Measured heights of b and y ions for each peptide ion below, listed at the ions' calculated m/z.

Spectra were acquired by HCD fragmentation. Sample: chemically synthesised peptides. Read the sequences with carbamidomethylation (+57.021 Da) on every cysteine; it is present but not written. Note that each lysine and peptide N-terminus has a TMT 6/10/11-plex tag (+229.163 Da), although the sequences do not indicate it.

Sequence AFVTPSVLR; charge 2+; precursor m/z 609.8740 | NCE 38
175.119 100 y(1)
288.203 8 y(2)
301.207 50 b(1)
448.276 38 b(2)
547.344 38 b(3)
571.356 23 y(5)
648.392 50 b(4)
672.404 15 y(6)
771.472 15 y(7)
832.477 23 b(6)
918.541 23 y(8)
931.545 15 b(7)
1044.629 8 b(8)

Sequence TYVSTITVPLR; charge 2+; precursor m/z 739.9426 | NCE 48
175.119 100 y(1)
288.203 6 y(2)
331.218 67 b(1)
385.256 43 y(3)
494.281 66 b(2)
585.372 7 y(5)
593.350 46 b(3)
680.382 39 b(4)
698.456 6 y(6)
781.429 37 b(5)
799.504 5 y(7)
886.536 8 y(8)
894.513 9 b(6)
985.604 4 y(9)
995.561 5 b(7)
1148.667 3 y(10)

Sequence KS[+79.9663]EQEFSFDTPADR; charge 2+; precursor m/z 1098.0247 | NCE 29
175.119 48 y(1)
458.236 22 y(4)
559.283 100 y(5)
587.428 18 b(1)
674.310 4 y(6)
821.379 4 y(7)
883.469 4 b(3)
908.411 5 y(8)
1010.969 6 b(13) 2+
1011.528 4 b(4)
1055.479 9 y(9)
1140.570 4 b(5)
1184.522 5 y(10)
1312.580 5 y(11)
1441.623 7 y(12)
1636.766 13 b(9)

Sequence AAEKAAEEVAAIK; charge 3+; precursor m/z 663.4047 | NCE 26
301.207 7 b(1)
372.244 2 b(2)
376.276 38 y(1)
429.776 7 b(4) 2+
430.276 3 y(6) 2+
465.295 13 b(5) 2+
489.360 29 y(2)
500.813 20 b(6) 2+
560.397 35 y(3)
565.335 34 b(7) 2+
565.835 20 y(9) 2+
629.856 62 b(8) 2+
631.434 44 y(4)
679.390 100 b(9) 2+
714.909 53 b(10) 2+
730.502 16 y(5)
744.464 9 y(10) 2+
750.427 48 b(11) 2+
806.969 17 b(12) 2+
844.503 7 y(12) 2+
859.545 9 y(6)
988.588 2 y(7)
1059.625 3 y(8)

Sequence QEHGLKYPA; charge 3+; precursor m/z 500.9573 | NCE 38
187.108 72 y(2)
312.669 62 b(3) 2+
341.180 100 b(4) 2+
350.171 12 y(3)
358.229 15 b(1)
397.722 23 b(5) 2+
487.271 59 b(2)
576.351 57 b(6) 2+
624.330 9 b(3)
657.882 17 b(7) 2+
681.352 17 b(4)
707.429 12 y(4)
794.436 6 b(5)
820.513 6 y(5)
877.534 6 y(6)

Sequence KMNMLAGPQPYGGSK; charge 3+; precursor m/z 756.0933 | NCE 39
294.218 4 b(1) 2+
359.738 5 b(2) 2+
370.711 2 y(5) 2+
376.276 30 y(1)
416.759 62 b(3) 2+
419.237 15 y(6) 2+
463.308 19 y(2)
482.280 89 b(4) 2+
520.329 27 y(3)
538.822 77 b(5) 2+
574.340 64 b(6) 2+
577.351 97 y(4)
587.428 19 b(1)
602.851 74 b(7) 2+
651.377 5 b(8) 2+
715.407 11 b(9) 2+
718.469 6 b(2)
740.414 40 y(5)
832.512 21 b(3)
837.467 100 y(6)
963.552 22 b(4)
1062.578 3 y(8)
1076.636 17 b(5)
1147.673 13 b(6)
1190.637 2 y(10)
1204.695 12 b(7)
1429.806 1 b(9)

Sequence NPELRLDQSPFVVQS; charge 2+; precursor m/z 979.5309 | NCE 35
106.050 1 y(1)
234.108 12 y(2)
333.177 4 y(3)
344.213 53 b(1)
441.266 1 b(2)
534.306 46 b(7) 2+
570.308 14 b(3)
598.335 8 b(8) 2+
641.851 14 b(9) 2+
676.366 6 y(6)
683.393 4 b(4)
690.378 12 b(10) 2+
763.912 100 b(11) 2+
813.446 78 b(12) 2+
839.494 3 b(5)
862.980 32 b(13) 2+
927.010 14 b(14) 2+
1067.605 16 b(7)
1195.663 2 b(8)
1282.695 7 b(9)
1388.753 3 y(12)
1526.816 3 b(11)
1614.849 5 y(14)
1625.885 2 b(12)

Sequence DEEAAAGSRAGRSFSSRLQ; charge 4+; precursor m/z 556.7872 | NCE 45
147.076 27 y(1)
260.160 10 y(2)
345.197 40 b(1)
416.262 4 y(3)
467.574 6 b(12) 3+
474.240 61 b(2)
490.767 3 y(8) 2+
493.931 2 y(14) 3+
503.294 9 y(4)
517.610 2 y(15) 3+
519.278 2 y(9) 2+
541.289 8 y(16) 3+
545.608 2 b(14) 3+
554.797 11 y(10) 2+
558.778 4 b(9) 2+
574.618 2 b(15) 3+
584.303 4 y(17) 3+
590.326 26 y(5)
594.296 9 b(10) 2+
603.282 100 b(3)
603.629 6 b(16) 3+
622.807 3 b(11) 2+
627.317 9 y(18) 3+
674.319 60 b(4)
737.394 10 y(6)
740.392 2 y(14) 2+
745.357 23 b(5)
775.911 2 y(15) 2+
816.394 4 b(6)
824.426 11 y(7)
873.415 3 b(7)
904.940 3 b(16) 2+

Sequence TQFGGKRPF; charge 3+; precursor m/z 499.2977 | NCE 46
166.086 10 y(1)
263.139 57 y(2)
331.218 59 b(1)
445.774 7 y(6) 2+
459.276 100 b(2)
519.308 8 y(7) 2+
539.326 14 b(6) 2+
606.345 18 b(3)
663.366 16 b(4)
720.388 14 b(5)
890.541 14 y(6)
1037.609 21 y(7)

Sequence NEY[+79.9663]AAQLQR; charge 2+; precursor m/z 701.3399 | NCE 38
175.119 100 y(1)
303.178 28 y(2)
344.213 44 b(1)
416.262 27 y(3)
473.256 36 b(2)
544.320 13 y(4)
615.357 12 y(5)
686.394 12 y(6)
716.285 22 b(3)
787.323 37 b(4)
858.360 35 b(5)
929.424 13 y(7)
986.418 37 b(6)
1058.467 8 y(8)
1099.502 13 b(7)
1227.561 18 b(8)